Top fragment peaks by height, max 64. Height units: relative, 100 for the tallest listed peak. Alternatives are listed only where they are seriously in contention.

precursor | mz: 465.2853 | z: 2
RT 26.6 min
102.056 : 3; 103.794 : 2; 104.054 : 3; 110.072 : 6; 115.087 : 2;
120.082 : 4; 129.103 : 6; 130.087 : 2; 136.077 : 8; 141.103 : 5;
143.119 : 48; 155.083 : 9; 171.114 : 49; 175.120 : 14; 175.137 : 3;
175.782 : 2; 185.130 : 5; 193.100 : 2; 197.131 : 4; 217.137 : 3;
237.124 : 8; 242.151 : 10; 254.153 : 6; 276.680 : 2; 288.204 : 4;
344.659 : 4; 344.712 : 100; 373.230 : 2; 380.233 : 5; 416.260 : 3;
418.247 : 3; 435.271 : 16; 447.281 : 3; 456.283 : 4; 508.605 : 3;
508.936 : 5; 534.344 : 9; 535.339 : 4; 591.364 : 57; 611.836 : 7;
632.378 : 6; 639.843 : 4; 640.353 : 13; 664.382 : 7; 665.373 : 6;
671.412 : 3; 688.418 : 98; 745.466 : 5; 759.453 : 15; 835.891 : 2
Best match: GLAPGVFLR
Match probability: 0.99
Mods: none
Elemental formula: C44H72N12O10
Calculated mass: 928.5494 Da
Precursor mass error: +7.1 ppm
Matched intensity: 77%
Cleavages seen: 7 of 8
Protein match: 4Fe-4S ferredoxin-type, iron-sulphur binding domain protein (DEACI_1720, A0A8S0WQF6)
Position in protein: 28-36
Observed mass: 928.556 Da
Residues whose order the peaks leave open: G1-L2
Labelled peaks:
102.056 : 3 [unassigned]; 103.794 : 2 [unassigned]; 104.054 : 3 [unassigned]; 110.072 : 6 [unassigned]; 115.087 : 2 [unassigned];
120.082 : 4 [F immonium]; 129.103 : 6 [unassigned]; 130.087 : 2 [unassigned]; 136.077 : 8 [unassigned]; 141.103 : 5 [unassigned];
143.119 : 48 [a2]; 155.083 : 9 [internal-PG]; 171.114 : 49 [b2]; 175.120 : 14 [y1]; 175.137 : 3 [unassigned];
175.782 : 2 [unassigned]; 185.130 : 5 [internal-LA]; 193.100 : 2 [unassigned]; 197.131 : 4 [unassigned]; 217.137 : 3 [unassigned];
237.124 : 8 [unassigned]; 242.151 : 10 [b3]; 254.153 : 6 [internal-PGV]; 276.680 : 2 [unassigned]; 288.204 : 4 [y2];
344.659 : 4 [unassigned]; 344.712 : 100 [y6^2]; 373.230 : 2 [unassigned]; 380.233 : 5 [y7^2]; 416.260 : 3 [unassigned];
418.247 : 3 [y3-NH3]; 435.271 : 16 [y3]; 447.281 : 3 [unassigned]; 456.283 : 4 [prec-H2O^2]; 508.605 : 3 [unassigned];
508.936 : 5 [unassigned]; 534.344 : 9 [y4]; 535.339 : 4 [unassigned]; 591.364 : 57 [y5]; 611.836 : 7 [unassigned];
632.378 : 6 [unassigned]; 639.843 : 4 [unassigned]; 640.353 : 13 [unassigned]; 664.382 : 7 [unassigned]; 665.373 : 6 [unassigned];
671.412 : 3 [unassigned]; 688.418 : 98 [y6]; 745.466 : 5 [unassigned]; 759.453 : 15 [y7]; 835.891 : 2 [unassigned]

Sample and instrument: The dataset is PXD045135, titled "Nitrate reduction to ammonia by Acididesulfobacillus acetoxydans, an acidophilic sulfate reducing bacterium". The specimen is from Acididesulfobacillus acetoxydans. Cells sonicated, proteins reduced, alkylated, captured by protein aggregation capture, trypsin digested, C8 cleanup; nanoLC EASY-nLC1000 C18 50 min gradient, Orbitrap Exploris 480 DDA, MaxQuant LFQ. Recorded for this sample: strain: DSM 29876; material: cells; medium: anoxic basal medium with glycerol and yeast extract; time: mid-exponential phase; treatment: nitrate as electron acceptor (20 mM nitrate). The sample was digested using trypsin. The measurements used Orbitrap Exploris 480 as the mass spectrometer and HCD for fragmentation.